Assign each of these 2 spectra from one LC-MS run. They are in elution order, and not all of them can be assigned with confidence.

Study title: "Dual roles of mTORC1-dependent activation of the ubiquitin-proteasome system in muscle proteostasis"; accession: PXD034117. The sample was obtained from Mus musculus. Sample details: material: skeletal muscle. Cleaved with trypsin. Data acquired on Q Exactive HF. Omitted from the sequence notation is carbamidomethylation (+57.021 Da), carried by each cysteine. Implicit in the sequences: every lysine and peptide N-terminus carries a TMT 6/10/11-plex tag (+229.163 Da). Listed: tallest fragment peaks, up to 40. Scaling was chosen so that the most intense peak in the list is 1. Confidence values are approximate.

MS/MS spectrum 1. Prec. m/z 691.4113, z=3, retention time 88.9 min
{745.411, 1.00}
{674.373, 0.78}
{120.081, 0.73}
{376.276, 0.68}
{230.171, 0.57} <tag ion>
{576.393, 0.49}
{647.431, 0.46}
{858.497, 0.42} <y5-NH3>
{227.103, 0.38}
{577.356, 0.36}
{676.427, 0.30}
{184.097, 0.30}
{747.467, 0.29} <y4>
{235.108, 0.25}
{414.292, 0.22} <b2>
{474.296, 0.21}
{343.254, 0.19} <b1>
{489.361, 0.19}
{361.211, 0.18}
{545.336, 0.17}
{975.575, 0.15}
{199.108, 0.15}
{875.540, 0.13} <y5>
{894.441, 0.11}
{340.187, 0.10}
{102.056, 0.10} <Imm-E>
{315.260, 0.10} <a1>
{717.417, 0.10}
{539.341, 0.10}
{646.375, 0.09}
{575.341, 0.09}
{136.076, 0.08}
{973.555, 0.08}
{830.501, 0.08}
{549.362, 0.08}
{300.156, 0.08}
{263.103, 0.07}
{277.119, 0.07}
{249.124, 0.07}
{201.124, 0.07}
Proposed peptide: LAGELELELQSKQR, 70%
Observed mass: 2071.212 Da

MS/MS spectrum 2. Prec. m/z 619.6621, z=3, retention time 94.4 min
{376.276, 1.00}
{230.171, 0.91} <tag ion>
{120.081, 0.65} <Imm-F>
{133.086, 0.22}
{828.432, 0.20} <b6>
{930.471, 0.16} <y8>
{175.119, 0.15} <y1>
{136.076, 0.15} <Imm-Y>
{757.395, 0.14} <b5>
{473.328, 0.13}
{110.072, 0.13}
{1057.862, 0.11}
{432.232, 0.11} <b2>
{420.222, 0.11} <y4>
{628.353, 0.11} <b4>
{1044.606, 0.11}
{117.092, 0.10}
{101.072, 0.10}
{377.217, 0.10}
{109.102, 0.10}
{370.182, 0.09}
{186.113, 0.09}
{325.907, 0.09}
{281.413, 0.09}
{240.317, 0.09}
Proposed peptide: DSPVEAVFSYLTGSR, 95%
Chemical formula: C80[13C]4H130N19[15N]O27; Calculated monoisotopic mass: 1855.9519 Da; Observed mass: 1855.964 Da; Residues whose order the peaks leave open: D1-S2, P3-V4, F8-L11, T12-S14